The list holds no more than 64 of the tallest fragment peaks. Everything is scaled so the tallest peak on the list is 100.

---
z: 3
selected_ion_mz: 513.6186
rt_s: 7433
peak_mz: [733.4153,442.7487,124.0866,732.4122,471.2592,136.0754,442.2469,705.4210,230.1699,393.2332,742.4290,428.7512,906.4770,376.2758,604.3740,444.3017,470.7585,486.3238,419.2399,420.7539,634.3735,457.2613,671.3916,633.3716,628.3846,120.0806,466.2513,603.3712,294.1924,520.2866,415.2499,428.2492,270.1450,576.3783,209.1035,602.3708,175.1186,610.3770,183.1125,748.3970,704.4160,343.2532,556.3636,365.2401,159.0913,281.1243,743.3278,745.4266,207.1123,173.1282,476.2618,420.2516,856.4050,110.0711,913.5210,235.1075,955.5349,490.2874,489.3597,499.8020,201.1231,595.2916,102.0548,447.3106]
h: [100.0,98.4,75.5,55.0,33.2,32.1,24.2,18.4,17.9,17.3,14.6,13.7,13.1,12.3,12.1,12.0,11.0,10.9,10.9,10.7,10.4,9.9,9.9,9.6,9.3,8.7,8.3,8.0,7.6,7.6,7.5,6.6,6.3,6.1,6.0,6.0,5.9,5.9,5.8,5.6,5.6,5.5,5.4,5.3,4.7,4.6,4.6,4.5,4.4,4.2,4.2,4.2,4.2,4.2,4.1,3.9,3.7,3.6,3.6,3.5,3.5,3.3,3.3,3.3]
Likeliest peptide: [TMT6plex]-LTPSYDLTPFR
Chance of being right: 90%
Chemical formula: C69[13C]4H112N15[15N]O20 | Precursor mass error: -0.2 ppm | Bonds covered: 8 of 10 | Protein match: FAD dependent oxidoreductase domain-containing protein (PIPOX, A0ABI8ALK1) | Protein positions: 370-380 | Taxon: Felis catus | Order not fixed by the main ion series: P3-S4, P9-F10
Peak labels:
imm(F): 120.0806
imm(Y): 136.0754
y1: 175.1186
intact tag: 230.1699
b1: 343.2532
y3: 419.2399
b2: 444.3017
y4: 520.2866
b4-H2O: 610.3770
b4: 628.3846
y5: 633.3716
y6: 748.3970
b6: 906.4770

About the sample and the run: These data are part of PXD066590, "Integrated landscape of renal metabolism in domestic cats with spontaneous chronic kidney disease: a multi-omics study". Origin (species): Felis catus. Sample conditions: material: kidney medulla. Proteolysis: trypsin. What were the spectra measured on? Orbitrap Fusion Lumos.